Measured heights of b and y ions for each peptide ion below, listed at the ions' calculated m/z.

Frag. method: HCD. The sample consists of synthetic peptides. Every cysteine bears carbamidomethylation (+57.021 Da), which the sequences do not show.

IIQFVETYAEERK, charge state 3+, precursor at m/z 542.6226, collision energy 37
> 1025.490 (100.0%) y8
> 896.447 (81.0%) y7
> 632.336 (77.0%) y5
> 795.400 (71.0%) y6
> 1124.558 (63.0%) y9
> 432.257 (44.0%) y3
> 561.299 (35.0%) y4
> 1271.627 (25.0%) y10
> 227.175 (24.0%) b2
> 303.214 (20.0%) y2
> 355.234 (12.0%) b3
> 147.113 (11.0%) y1
> 562.783 (11.0%) y9++
> 513.249 (10.0%) y8++
> 636.317 (9.0%) y10++
> 448.727 (5.0%) y7++
> 398.203 (4.0%) y6++
> 316.672 (3.0%) y5++

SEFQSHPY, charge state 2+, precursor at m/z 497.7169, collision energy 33
> 778.352 (100.0%) y6
> 217.082 (98.0%) b2
> 279.134 (91.0%) y2
> 503.225 (42.0%) y4
> 631.283 (32.0%) y5
> 416.193 (20.0%) y3
> 182.081 (10.0%) y1
> 389.680 (10.0%) y6++
> 364.150 (4.0%) b3
> 907.394 (3.0%) y7
> 316.145 (2.0%) y5++

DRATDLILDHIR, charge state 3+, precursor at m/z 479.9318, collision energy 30
> 672.331 (100.0%) b6
> 653.373 (89.0%) y5
> 559.247 (63.0%) b5
> 540.289 (56.0%) y4
> 785.415 (38.0%) b7
> 425.262 (36.0%) y3
> 327.190 (23.0%) y5++
> 213.135 (13.0%) y3++
> 766.457 (11.0%) y6
> 175.119 (9.0%) y1
> 288.203 (8.0%) y2
> 270.648 (7.0%) y4++
> 383.732 (7.0%) y6++
> 1013.526 (5.0%) b9
> 440.274 (4.0%) y7++
> 444.220 (4.0%) b4
> 336.669 (3.0%) b6++
> 280.127 (2.0%) b5++
> 393.211 (2.0%) b7++
> 575.796 (2.0%) b10++
> 898.499 (2.0%) b8
> 583.830 (1.0%) y10++

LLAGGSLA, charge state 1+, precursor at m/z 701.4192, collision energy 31
> 499.287 (100.0%) b6
> 227.175 (55.0%) b2
> 475.251 (22.0%) y6
> 203.139 (18.0%) y2
> 298.213 (14.0%) b3
> 412.255 (14.0%) b5
> 612.372 (14.0%) b7
> 588.335 (10.0%) y7
> 404.214 (9.0%) y5

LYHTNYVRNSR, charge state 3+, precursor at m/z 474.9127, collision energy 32
> 573.792 (100.0%) y9++
> 505.262 (81.0%) y8++
> 655.323 (40.0%) y10++
> 454.738 (13.0%) y7++
> 175.119 (6.0%) y1
> 414.214 (6.0%) b3
> 515.261 (6.0%) b4
> 376.194 (3.0%) y3
> 446.222 (3.0%) b7++
> 277.155 (2.0%) b2
> 891.436 (2.0%) b7
> 262.151 (1.0%) y2
> 1009.517 (1.0%) y8

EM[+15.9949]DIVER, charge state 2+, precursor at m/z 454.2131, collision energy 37
> 403.230 (100.0%) y3
> 631.341 (91.0%) y5
> 175.119 (67.0%) y1
> 516.314 (49.0%) y4
> 304.162 (42.0%) y2
> 277.085 (2.0%) b2
> 392.112 (2.0%) b3

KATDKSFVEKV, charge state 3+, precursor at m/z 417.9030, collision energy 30
> 246.181 (100.0%) y2
> 562.303 (85.2%) y10++
> 118.086 (74.1%) y1
> 474.292 (66.7%) y4
> 416.214 (48.1%) b4
> 375.224 (40.7%) y3
> 526.785 (40.7%) y9++
> 621.361 (40.7%) y5
> 544.309 (33.3%) b5
> 708.393 (29.6%) y6
> 418.747 (22.2%) y7++
> 503.764 (22.2%) b9++
> 567.811 (22.2%) b10++
> 1006.520 (18.5%) b9
> 311.184 (14.8%) y5++
> 200.139 (11.1%) b2
> 439.243 (11.1%) b8++
> 476.261 (11.1%) y8++
> 951.515 (11.1%) y8
> 301.187 (7.4%) b3
> 316.174 (7.4%) b6++

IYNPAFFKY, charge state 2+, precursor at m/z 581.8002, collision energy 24
> 886.446 (100.0%) y7
> 772.403 (91.0%) y6
> 277.155 (58.0%) b2
> 391.198 (40.0%) b3
> 1049.509 (26.0%) y8
> 443.727 (20.0%) y7++
> 182.081 (9.0%) y1
> 310.176 (8.0%) y2
> 457.245 (8.0%) y3
> 604.313 (7.0%) y4
> 853.424 (6.0%) b7
> 386.705 (5.0%) y6++
> 706.356 (5.0%) b6
> 559.287 (4.0%) b5
> 675.350 (4.0%) y5
> 525.258 (3.0%) y8++
> 981.519 (3.0%) b8
> 491.263 (2.0%) b8++
> 488.250 (1.0%) b4

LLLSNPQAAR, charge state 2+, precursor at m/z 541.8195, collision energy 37
> 542.305 (100.0%) y5
> 743.379 (83.0%) y7
> 856.464 (81.0%) y8
> 227.175 (60.0%) b2
> 656.347 (40.0%) y6
> 175.119 (20.0%) y1
> 541.334 (16.0%) b5
> 271.656 (8.0%) y5++
> 969.548 (8.0%) y9
> 317.193 (6.0%) y3
> 246.156 (4.0%) y2
> 340.259 (4.0%) b3
> 445.252 (4.0%) y4
> 328.677 (1.0%) y6++
> 427.292 (1.0%) b4

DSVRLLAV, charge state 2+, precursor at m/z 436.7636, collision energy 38
> 458.236 (100.0%) b4
> 118.086 (69.0%) y1
> 571.320 (66.0%) b5
> 684.404 (57.0%) b6
> 189.123 (42.0%) y2
> 755.441 (26.0%) b7
> 670.461 (20.0%) y6
> 203.066 (10.0%) b2
> 229.622 (9.0%) b4++

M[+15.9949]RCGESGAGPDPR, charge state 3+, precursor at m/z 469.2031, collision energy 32
> 272.172 (100.0%) y2
> 541.273 (18.0%) y5
> 242.629 (12.0%) y4++
> 650.238 (10.0%) b5
> 794.292 (10.0%) b7
> 271.140 (9.0%) y5++
> 175.119 (7.0%) y1
> 612.310 (6.0%) y6
> 484.251 (5.0%) y4
> 521.196 (4.0%) b4
> 669.331 (4.0%) y7
> 865.329 (4.0%) b8
> 397.650 (3.0%) b7++
> 756.363 (3.0%) y8
> 922.351 (3.0%) b9
> 387.199 (2.0%) y3
> 737.271 (2.0%) b6
> 325.623 (1.0%) b5++
> 369.139 (1.0%) b6++

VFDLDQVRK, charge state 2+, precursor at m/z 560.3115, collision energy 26
> 873.479 (100.0%) y7
> 510.777 (63.1%) y8++
> 362.171 (36.8%) b3
> 645.368 (31.6%) y5
> 758.452 (31.6%) y6
> 247.144 (26.3%) b2
> 437.243 (26.3%) y7++
> 530.341 (21.1%) y4
> 1020.547 (15.8%) y8
> 379.730 (10.5%) y6++
> 303.214 (5.3%) y2
> 590.282 (5.3%) b5

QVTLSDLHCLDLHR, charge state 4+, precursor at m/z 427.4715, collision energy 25
> 633.306 (100.0%) y10++
> 422.540 (40.0%) y10+++
> 213.135 (36.0%) y3++
> 355.187 (28.0%) y8+++
> 475.735 (20.0%) y7++
> 312.178 (14.0%) y2
> 532.277 (14.0%) y8++
> 589.790 (14.0%) y9++
> 689.848 (11.0%) y11++
> 460.235 (10.0%) y11+++
> 407.205 (8.0%) y6++
> 425.262 (8.0%) y3
> 317.492 (7.0%) y7+++
> 813.404 (7.0%) y6
> 540.289 (6.0%) y4
> 156.593 (5.0%) y2++
> 175.119 (5.0%) y1
> 393.529 (4.0%) y9+++
> 653.373 (4.0%) y5
> 740.372 (4.0%) y12++
> 228.134 (3.0%) b2
> 493.917 (3.0%) y12+++
> 950.463 (2.0%) y7

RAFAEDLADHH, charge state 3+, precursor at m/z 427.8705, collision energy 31
> 690.321 (100.0%) b6
> 446.251 (53.0%) b4
> 479.200 (40.0%) y4
> 156.077 (33.0%) y1
> 575.294 (30.0%) b5
> 375.214 (25.0%) b3
> 293.136 (20.0%) y2
> 408.163 (16.0%) y3
> 707.311 (11.0%) y6
> 592.284 (10.0%) y5
> 296.646 (6.0%) y5++
> 803.405 (6.0%) b7
> 240.104 (5.0%) y4++
> 228.146 (4.0%) b2